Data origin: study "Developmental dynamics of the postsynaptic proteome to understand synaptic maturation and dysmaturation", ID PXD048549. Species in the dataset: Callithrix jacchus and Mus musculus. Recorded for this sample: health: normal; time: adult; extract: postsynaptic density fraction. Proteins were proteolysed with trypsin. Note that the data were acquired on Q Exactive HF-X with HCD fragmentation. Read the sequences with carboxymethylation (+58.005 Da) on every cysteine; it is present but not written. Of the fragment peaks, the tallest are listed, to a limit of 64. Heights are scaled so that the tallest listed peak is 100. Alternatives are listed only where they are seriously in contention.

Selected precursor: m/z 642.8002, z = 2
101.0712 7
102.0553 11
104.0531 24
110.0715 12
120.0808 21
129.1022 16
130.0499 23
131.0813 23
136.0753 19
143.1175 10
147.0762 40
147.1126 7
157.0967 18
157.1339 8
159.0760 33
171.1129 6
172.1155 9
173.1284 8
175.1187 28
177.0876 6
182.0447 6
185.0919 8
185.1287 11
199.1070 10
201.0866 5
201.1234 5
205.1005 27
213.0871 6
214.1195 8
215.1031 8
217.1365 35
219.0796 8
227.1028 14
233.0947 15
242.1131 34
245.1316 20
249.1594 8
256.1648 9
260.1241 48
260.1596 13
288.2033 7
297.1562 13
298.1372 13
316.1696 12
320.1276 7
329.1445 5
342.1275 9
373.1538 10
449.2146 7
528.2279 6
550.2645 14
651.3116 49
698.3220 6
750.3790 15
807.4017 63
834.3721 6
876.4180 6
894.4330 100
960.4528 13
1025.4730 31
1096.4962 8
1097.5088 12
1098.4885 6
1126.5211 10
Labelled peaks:
- 175.1187: y1
- 288.2033: y2
- 449.2146: y3
- 550.2645: y4
- 651.3116: y5
- 750.3790: y6
- 807.4017: y7
- 894.4330: y8
- 1025.4730: y9
- 1126.5211: y10
- 159.0760: b2
- 260.1241: b3
- 876.4180: y8-H2O
- 242.1131: b3-H2O
- 373.1538: b4-H2O
- 131.0813: a2
- 129.1022: int. GV-CO
- 157.0967: int. GV
- 173.1284: int. VT-CO
- 201.1234: int. VT
- 205.1005: int. TM-CO
- 219.0796: int. MS
- 233.0947: int. TM
- 320.1276: int. TMS
- 104.0531: M immonium
Shortlist: {"SATMSGVTTCLR": "99%"}
Mods: only the fixed ones
Chemical formula: C50H89N15O20S2
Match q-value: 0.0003
Neutral mass: 1283.586 Da
Specificity: one end was not made by the enzyme
Order not shown by the fragments: S1-A2